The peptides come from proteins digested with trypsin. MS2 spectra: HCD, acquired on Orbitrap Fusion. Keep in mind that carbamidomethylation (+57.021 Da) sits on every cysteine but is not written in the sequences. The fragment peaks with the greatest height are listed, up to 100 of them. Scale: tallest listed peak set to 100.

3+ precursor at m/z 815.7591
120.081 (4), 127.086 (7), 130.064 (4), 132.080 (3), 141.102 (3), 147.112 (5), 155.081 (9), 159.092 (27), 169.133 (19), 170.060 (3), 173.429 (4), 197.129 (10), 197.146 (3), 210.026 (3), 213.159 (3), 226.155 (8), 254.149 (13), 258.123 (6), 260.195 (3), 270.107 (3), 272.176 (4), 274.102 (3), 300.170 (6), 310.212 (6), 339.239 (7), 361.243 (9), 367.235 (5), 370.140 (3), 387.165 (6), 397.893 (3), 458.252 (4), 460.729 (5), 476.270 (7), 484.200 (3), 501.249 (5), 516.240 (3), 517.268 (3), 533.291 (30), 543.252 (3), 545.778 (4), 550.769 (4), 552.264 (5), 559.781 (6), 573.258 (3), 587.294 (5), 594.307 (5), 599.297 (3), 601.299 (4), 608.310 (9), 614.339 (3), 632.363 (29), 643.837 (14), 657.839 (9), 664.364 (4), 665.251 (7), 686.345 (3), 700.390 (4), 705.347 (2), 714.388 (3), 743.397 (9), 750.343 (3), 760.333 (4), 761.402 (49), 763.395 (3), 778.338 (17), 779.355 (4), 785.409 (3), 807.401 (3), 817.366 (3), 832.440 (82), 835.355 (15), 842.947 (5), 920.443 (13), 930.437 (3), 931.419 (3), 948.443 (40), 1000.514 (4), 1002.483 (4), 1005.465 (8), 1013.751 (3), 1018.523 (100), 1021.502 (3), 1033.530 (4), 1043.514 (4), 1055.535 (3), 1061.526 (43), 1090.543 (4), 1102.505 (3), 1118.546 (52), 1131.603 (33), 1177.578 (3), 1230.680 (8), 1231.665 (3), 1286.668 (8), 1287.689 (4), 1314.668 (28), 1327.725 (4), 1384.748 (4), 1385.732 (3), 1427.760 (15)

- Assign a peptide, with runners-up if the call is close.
  GPDEEHLGILGPVIWAEVGDTIK, 99%

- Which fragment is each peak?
  127.086 (a2), 147.112 (y1), 155.081 (b2), 159.092 (immonium W), 169.133 (internal PV-CO), 197.129 (internal PV), 213.159 (internal VI), 254.149 (internal GPV), 258.123 (internal WA), 260.195 (y2), 270.107 (b3), 272.176 (internal IW-CO), 274.102 (internal GDT), 300.170 (internal IW), 310.212 (internal PVI), 361.243 (y3), 367.235 (internal LGPV), 387.165 (internal WAE), 476.270 (y4), 501.249 (y9-NH3++), 533.291 (y5), 550.769 (b11-H2O++), 559.781 (b11++), 599.297 (b12-H2O++), 608.310 (b12++), 632.363 (y6), 657.839 (b13++), 664.364 (y12++), 665.251 (b6), 714.388 (b14++), 743.397 (y7-H2O), 750.343 (a7), 760.333 (b7-H2O), 761.402 (y7), 778.338 (b7), 832.440 (y8), 835.355 (b8), 842.947 (b16++), 920.443 (a9), 930.437 (b9-H2O), 948.443 (b9), 1000.514 (y9-H2O), 1018.523 (y9), 1033.530 (a10), 1043.514 (b10-H2O), 1061.526 (b10), 1118.546 (b11), 1131.603 (y10), 1230.680 (y11), 1286.668 (a13), 1314.668 (b13), 1327.725 (y12), 1384.748 (y13), 1427.760 (b14)

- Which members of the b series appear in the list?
  b2, b3, b6, b7, b8, b9, b10, b11, b12, b13, b14 and b16.